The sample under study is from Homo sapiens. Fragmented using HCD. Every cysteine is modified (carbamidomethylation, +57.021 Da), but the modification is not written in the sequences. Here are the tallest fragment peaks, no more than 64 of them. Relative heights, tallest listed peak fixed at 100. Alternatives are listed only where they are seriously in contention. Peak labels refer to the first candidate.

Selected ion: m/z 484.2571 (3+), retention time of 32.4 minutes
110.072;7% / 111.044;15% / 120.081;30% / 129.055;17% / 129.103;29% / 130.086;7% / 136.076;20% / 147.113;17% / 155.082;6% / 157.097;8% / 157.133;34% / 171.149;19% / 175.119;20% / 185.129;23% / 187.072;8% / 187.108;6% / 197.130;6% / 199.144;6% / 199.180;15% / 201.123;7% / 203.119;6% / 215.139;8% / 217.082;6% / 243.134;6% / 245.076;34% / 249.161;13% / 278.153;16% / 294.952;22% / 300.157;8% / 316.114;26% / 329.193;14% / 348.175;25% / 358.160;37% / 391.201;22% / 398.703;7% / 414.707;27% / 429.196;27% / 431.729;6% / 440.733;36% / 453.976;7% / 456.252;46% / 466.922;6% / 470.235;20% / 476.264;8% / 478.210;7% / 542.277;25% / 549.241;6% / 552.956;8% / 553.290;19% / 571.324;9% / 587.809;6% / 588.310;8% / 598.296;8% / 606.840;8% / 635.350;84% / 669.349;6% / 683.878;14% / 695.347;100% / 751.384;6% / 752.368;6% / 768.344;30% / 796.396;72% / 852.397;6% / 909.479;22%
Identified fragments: 110.072 Imm-H | 129.103 y(1)-18 | 130.086 y(1)-17 | 147.113 y(1) | 157.133 a(2) | 185.129 b(2) | 300.157 b(3) | 316.114 int(ADE) | 348.175 y(6)(2+) | 358.160 int(DEL) | 398.703 y(7)(2+) | 429.196 b(4) | 470.235 y(4) | 542.277 b(5) | 549.241 int(PQGHE) | 588.310 b(11)(2+) | 598.296 y(5) | 669.349 y(12)(2+) | 695.347 y(6) | 796.396 y(7) | 909.479 y(8)
Rank 1: LADELITPQGHEK
Match probability: 0.99
Modifications: none
Formula: C63H103N17O22
Backbone bonds with an ion: 11 of 12